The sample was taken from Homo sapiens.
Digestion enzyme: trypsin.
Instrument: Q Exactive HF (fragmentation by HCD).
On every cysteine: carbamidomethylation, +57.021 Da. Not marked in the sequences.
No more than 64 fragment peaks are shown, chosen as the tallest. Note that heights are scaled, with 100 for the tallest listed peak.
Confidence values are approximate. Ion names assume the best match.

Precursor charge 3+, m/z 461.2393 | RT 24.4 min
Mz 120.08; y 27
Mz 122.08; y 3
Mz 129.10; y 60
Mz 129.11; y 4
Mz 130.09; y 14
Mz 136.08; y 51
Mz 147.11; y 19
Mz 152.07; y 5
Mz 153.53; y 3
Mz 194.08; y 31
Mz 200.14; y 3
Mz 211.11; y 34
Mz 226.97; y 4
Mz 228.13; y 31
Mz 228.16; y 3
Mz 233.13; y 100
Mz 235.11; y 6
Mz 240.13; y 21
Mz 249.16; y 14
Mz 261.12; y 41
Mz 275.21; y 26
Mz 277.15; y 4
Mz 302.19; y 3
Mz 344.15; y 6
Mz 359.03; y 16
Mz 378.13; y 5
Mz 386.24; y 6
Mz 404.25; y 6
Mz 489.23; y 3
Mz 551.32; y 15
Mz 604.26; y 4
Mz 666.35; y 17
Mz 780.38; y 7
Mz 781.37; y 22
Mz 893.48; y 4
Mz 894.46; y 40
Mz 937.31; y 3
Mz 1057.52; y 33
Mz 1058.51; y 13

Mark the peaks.
147.11 y1; 275.21 y2; 404.25 y3; 551.32 y4; 666.35 y5; 781.37 y6; 894.46 y7; 1057.52 y8; 228.13 b2; 129.10 y1-H2O; 130.09 y1-NH3; 386.24 y3-H2O; 211.11 b2-NH3; 200.14 a2; 233.13 int. PY-CO; 249.16 int. YL-CO; 261.12 int. PY; 277.15 int. YL; 344.15 int. LDD; 378.13 int. DDF; 489.23 int. PYLD; 604.26 int. PYLDD; 120.08 imm. F; 136.08 imm. Y

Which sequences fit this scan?
* VQPYLDDFQ[+0.9840]KK | near certain

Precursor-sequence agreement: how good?
The m/z should be 461.2381 in theory, so the error is +2.6 ppm.

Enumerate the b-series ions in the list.
b2.

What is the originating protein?
Apolipoprotein A-I (APOA1, P02647), residues 121 to 131.